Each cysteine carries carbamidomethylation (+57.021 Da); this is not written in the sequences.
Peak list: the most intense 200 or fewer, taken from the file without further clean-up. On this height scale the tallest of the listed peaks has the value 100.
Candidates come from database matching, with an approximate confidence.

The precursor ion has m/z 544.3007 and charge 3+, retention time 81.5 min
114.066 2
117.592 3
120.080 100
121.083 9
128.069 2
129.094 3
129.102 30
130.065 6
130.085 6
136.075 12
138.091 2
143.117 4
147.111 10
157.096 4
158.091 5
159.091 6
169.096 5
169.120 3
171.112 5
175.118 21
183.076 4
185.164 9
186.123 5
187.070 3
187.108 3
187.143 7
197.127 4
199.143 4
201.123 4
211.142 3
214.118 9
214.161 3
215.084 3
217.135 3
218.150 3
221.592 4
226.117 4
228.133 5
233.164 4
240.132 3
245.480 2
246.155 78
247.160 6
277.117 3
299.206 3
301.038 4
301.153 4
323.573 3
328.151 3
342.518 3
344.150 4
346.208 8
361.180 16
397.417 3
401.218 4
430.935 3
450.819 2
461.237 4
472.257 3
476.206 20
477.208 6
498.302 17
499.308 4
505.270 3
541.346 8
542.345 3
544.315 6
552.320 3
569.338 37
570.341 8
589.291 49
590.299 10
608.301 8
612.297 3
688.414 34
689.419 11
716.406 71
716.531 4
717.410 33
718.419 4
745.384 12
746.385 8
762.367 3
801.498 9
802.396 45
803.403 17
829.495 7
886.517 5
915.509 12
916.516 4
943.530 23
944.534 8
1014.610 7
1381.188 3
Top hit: RLVEAFLGGVLDDAR
Assignment confidence: confident
Molecular formula: C72H119N21O22
Calculated mass: 1629.8839 Da
Mass error: -2.2 ppm
Bonds covered: 11 of 14
From protein: Putative Outer membrane protein TolC (NITMOv2_2412, A0A0K2GDZ7)
Taxon: Nitrospira moscoviensis
Observed mass: 1629.880 Da
Marked peaks: 120.080 (immonium F), 121.083 (immonium F isotope), 129.102 (int. GV-CO), 143.117 (int. LG-CO), 157.096 (int. GV), 158.091 (y1-NH3), 171.112 (int. LG), 175.118 (y1), 187.070 (int. DA), 214.118 (int. GGV), 228.133 (int. LGG), 246.155 (y2), 247.160 (y2 isotope), 361.180 (y3), 461.237 (int. EAFL), 476.206 (y4), 477.208 (y4 isotope), 498.302 (b4), 499.308 (b4 isotope), 541.346 (a5), 542.345 (a5 isotope), 569.338 (b5), 570.341 (b5 isotope), 589.291 (y5), 590.299 (y5 isotope), 688.414 (a6), 689.419 (a6 isotope), 716.406 (b6), 717.410 (b6 isotope), 718.419 (b6 2nd isotope), 745.384 (y7), 746.385 (y7 isotope), 801.498 (a7), 802.396 (y8), 803.403 (y8 isotope), 829.495 (b7), 886.517 (b8), 943.530 (b9), 944.534 (b9 isotope)

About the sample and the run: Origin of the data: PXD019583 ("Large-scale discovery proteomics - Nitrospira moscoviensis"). Material from Nitrospira moscoviensis was analysed. Sample conditions: run type: fraction series; strain: M-1; genome: NZ_CP011801.1; material: cells; medium: NOB mineral salts medium with nitrite; setting: membrane bioreactor, steady state; extract: soluble protein fraction, high pH reversed-phase fractionated; fraction: high pH fraction 6. Digestion: trypsin. Mass spectrometer used: Q Exactive.